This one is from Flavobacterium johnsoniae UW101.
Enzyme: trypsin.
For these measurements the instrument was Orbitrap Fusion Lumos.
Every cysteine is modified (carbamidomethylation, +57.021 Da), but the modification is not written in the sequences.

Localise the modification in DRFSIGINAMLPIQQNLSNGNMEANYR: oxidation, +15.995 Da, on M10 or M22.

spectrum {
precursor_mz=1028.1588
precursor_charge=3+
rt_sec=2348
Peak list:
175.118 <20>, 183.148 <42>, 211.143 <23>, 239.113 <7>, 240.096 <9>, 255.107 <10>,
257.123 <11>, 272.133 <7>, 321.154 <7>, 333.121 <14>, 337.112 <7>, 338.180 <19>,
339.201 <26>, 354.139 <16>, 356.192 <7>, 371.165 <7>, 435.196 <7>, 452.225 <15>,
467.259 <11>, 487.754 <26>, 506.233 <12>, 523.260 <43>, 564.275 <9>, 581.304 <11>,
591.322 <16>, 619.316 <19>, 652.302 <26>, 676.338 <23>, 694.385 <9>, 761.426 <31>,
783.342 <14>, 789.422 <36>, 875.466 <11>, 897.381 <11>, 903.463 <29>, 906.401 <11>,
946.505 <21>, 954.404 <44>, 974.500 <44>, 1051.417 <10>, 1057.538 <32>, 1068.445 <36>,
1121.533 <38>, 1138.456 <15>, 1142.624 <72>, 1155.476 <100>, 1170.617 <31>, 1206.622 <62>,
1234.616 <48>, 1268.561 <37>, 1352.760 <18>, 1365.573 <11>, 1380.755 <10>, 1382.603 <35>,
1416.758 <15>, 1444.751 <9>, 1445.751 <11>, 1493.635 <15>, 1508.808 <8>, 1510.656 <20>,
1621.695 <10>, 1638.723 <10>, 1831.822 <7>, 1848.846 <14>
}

The answer is M10, corresponding to DRFSIGINAM(+15.99)LPIQQNLSNGNMEANYR. Ion(s) y8 at 954.404, y10 at 1155.476 and b11 at 1234.616: match for M10, no match for M22.

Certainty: 0.99
Marked peaks: [(1155.476, "y10"), (1206.622, "a11"), (1234.616, "b11"), (974.500, "b9"), (954.404, "y8"), (523.260, "y4"), (183.148, "int. LP-CO"), (1121.533, "b10"), (1268.561, "y11"), (789.422, "b7"), (1068.445, "y9"), (1382.603, "y12"), (1057.538, "b10-CH4SO"), (1170.617, "b11-CH4SO"), (761.426, "a7"), (903.463, "b8"), (652.302, "y5"), (339.201, "int. PIQ"), (487.754, "b9++"), (211.143, "int. LP"), (676.338, "b6"), (946.505, "a9"), (1510.656, "y13"), (175.118, "y1"), (619.316, "b5"), (338.180, "y2"), (591.322, "a5"), (1493.635, "y13-NH3"), (1138.456, "y10-NH3"), (452.225, "y3"), (1416.758, "a13"), (1848.846, "y16"), (333.121, "int. NAM(+15.99)"), (783.342, "y6"), (506.233, "b4"), (581.304, "int. PIQQN"), (257.123, "int. QQ"), (897.381, "y7"), (1365.573, "y12-NH3"), (875.466, "a8"), (467.259, "int. PIQQ"), (1445.751, "b13 isotope"), (1638.723, "y14"), (1621.695, "y14-NH3"), (255.107, "b2-NH3"), (1380.755, "b13-CH4SO"), (1051.417, "y9-NH3"), (1444.751, "b13"), (694.385, "int. PIQQNL"), (1508.808, "b14-CH4SO"), (321.154, "y2-NH3"), (435.196, "y3-NH3"), (1831.822, "y16-NH3"), (272.133, "b2"), (356.192, "int. QNL"), (371.165, "int. QQN")]